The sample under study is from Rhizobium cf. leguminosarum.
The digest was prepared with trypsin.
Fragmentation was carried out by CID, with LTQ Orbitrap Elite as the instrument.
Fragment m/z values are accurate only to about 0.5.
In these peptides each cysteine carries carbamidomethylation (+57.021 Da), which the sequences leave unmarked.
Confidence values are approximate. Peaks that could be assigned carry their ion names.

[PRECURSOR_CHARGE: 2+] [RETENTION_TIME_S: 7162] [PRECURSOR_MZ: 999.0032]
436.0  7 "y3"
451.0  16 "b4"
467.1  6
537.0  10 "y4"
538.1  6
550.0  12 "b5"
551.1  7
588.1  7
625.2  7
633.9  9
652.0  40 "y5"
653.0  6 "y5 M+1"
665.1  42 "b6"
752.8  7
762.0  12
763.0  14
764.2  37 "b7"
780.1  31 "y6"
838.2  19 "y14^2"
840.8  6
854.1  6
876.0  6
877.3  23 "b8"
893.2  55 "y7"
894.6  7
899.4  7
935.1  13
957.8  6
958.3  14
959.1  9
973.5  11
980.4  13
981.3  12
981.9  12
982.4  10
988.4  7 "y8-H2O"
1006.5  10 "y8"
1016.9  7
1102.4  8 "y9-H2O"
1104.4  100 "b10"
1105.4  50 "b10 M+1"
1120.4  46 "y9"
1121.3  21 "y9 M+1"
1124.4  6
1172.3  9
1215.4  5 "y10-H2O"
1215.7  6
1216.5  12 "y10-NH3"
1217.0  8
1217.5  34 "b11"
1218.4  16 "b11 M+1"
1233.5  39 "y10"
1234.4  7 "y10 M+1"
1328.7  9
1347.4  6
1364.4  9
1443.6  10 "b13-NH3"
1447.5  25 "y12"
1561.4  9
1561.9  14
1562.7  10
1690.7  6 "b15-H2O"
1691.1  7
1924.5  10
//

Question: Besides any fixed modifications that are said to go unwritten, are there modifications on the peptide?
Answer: Yes, the peptide bears cyclisation to pyroglutamate on the N-terminus and oxidation on M15.

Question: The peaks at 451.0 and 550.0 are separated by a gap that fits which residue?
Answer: The residue mass of valine (V) is 99.1, which matches the gap of 99.0.

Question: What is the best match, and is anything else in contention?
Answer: (-17.03)-QPIEVDVLNILQDTM(+15.99)NR
Posterior probability: 99%

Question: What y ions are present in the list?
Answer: y3, y4, y5, y6, y7, y8, y9, y10, y12 and y14.